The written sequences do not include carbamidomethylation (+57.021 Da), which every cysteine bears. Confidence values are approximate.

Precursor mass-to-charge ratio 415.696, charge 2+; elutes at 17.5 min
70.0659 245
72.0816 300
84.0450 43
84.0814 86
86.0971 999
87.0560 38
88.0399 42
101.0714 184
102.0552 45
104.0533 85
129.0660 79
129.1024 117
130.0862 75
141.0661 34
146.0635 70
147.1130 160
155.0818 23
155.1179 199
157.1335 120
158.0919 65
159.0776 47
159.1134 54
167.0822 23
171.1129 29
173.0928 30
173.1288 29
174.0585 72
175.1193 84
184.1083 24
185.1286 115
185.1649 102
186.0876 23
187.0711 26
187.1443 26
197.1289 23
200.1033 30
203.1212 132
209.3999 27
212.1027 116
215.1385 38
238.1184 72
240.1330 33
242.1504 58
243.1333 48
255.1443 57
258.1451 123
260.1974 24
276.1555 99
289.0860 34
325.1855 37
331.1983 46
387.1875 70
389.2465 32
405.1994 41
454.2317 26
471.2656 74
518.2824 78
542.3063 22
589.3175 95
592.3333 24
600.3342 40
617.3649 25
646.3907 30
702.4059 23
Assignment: [Acetyl]-MDAGAAPR [0.75]
Assigned peaks:
- 70.07: imm(P)
- 104.05: imm(M)
- 175.12: y(1)
- 471.27: y(5)
- 174.06: b(1)
- 146.06: a(1)
- 158.09: y(1)-NH3
- 255.14: y(2)-NH3
- 88.04: imm(D)
- 289.09: b(2)
- 542.31: y(6)

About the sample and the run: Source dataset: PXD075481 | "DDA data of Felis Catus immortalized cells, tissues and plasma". Species sampled: Felis catus. The sample: material: brain tissue; health: healthy. Protease: trypsin. Spectra from Q Exactive HF, fragmentation method HCD.